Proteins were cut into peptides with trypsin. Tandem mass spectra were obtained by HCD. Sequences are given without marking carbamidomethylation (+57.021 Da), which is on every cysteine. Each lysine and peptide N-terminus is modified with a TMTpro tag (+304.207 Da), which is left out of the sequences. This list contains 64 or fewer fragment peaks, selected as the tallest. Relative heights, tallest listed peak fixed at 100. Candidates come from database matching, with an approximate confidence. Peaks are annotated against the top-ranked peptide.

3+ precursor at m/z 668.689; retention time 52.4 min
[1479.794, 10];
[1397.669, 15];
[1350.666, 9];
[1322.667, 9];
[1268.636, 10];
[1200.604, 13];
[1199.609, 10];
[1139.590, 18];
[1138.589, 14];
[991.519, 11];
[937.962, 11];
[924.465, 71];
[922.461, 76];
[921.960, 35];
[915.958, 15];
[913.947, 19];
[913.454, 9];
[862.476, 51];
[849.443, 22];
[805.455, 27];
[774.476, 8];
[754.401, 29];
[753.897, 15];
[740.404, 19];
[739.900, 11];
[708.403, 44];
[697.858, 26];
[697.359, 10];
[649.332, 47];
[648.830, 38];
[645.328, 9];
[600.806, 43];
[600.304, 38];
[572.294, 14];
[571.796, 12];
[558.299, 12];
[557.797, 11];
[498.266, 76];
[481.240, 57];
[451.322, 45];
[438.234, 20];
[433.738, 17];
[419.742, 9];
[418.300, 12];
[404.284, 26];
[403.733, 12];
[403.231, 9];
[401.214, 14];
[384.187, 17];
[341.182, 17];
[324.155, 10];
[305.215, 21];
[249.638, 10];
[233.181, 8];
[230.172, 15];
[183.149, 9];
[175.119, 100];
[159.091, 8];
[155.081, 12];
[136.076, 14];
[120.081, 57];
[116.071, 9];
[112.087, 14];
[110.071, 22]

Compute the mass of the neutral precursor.
With 1.00728 as the proton mass, (m/z − 1.00728) × 3 = 2003.045 Da.

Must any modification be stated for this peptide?
The answer is no.

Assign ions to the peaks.
112.087,Imm-R-NH3
120.081,Imm-F
155.081,internal GP
175.119,y1
249.638,y4++
305.215,whole tag
324.155,internal PPE
384.187,y3-NH3
401.214,y3
403.231,y7++
433.738,b4++
481.240,y4-NH3
498.266,y4
571.796,b6++
572.294,b6++ iso1
600.304,b7++
600.806,b7++ iso1
648.830,b8++
649.332,b8++ iso1
697.359,b9++
708.403,y6
753.897,b10++
805.455,y7
849.443,b4-NH3
862.476,y8
991.519,y9
1138.589,y10
1139.590,y10 iso1
1199.609,b7
1200.604,b7 iso1

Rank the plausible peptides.
FREEFEGPPLPPER - very strong, 99%

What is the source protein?
BEN domain-containing protein 3 (BEND3, Q5T5X7), residues 680 to 693.